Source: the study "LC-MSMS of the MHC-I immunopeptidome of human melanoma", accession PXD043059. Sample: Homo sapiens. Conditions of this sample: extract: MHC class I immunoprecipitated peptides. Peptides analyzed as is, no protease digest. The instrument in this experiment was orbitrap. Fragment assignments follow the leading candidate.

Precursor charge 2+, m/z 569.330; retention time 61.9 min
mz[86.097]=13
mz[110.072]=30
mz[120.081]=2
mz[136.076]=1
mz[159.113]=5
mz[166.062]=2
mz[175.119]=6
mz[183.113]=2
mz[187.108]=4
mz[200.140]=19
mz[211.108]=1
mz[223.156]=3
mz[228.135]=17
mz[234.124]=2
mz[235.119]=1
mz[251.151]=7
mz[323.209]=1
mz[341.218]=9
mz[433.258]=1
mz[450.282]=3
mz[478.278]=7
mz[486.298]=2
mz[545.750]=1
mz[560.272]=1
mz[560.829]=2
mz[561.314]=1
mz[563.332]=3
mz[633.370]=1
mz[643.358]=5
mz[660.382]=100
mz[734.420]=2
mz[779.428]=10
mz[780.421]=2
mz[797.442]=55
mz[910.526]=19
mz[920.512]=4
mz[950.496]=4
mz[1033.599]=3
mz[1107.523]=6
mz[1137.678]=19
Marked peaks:
86.097,immonium L/I
110.072,immonium H
120.081,immonium F
175.119,y1
200.140,a2
211.108,b2-17
223.156,LH-28 internal
228.135,b2
235.119,HP internal
251.151,LH internal
323.209,b3-18
341.218,b3
450.282,a4
478.278,b4
563.332,y4
643.358,y5-17
660.382,y5
780.421,y6-17
797.442,y6
910.526,y7
Interpretation: NLLHPIFQR
Reliability: secure
Not ruled out: none close
Formula: C53H84N16O12
Calculated mass: 1136.6455 Da
Matched intensity: 80%
From protein: Bridge-like lipid transfer protein family member 3B (BLTP3B, A0JNW5)
Protein positions: 651-659
Taxon: Homo sapiens
Observed mass: 1136.645 Da
Residues whose order the peaks leave open: N1-L2, I6-Q8